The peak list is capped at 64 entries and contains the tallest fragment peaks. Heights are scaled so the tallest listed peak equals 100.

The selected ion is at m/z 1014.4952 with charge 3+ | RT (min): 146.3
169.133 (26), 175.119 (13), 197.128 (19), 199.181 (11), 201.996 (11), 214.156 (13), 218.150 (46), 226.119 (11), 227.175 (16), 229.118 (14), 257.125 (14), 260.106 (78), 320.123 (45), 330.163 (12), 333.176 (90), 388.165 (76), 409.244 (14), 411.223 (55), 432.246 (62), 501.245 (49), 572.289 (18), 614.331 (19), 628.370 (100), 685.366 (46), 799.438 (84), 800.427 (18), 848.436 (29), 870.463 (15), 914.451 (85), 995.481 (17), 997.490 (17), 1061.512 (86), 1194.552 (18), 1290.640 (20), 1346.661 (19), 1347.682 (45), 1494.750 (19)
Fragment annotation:
y6 628.370
y3 333.176
y10 1061.512
y9 914.451
y8 799.438
b2 260.106
b3 388.165
y4 432.246
int PVVD 411.223
b4 501.245
b6 685.366
y2 218.150
int FGD 320.123
b7 848.436
int PV-CO 169.133
y13 1346.661
b5 614.331
int PV 197.128
int IL 227.175
int DL 229.118
int QQ 257.125
int TDL 330.163
int IL-CO 199.181
Candidate peptides:
- MQQILAYETDLLEFGDLFDGNPVVDAK, probability 0.99
Modifications: none
Elemental formula: C137H209N31O45S
Calculated mass: 3040.4740 Da
Error: -3.3 ppm
Bonds covered: 14 of 26
Taxon: Ruegeria pomeroyi
Order not shown by the fragments: M1-Q2, E8-F14, G15-L17, G20-N21, P22-V23, A26-K27

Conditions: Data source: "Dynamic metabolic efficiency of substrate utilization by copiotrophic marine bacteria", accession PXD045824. Species listed for the study: Alteromonas macleodii and Ruegeria pomeroyi DSS-3. Experimental condition: strain: DSS-3; material: cells; medium: acetate. Digested with trypsin. The instrument was Orbitrap Fusion.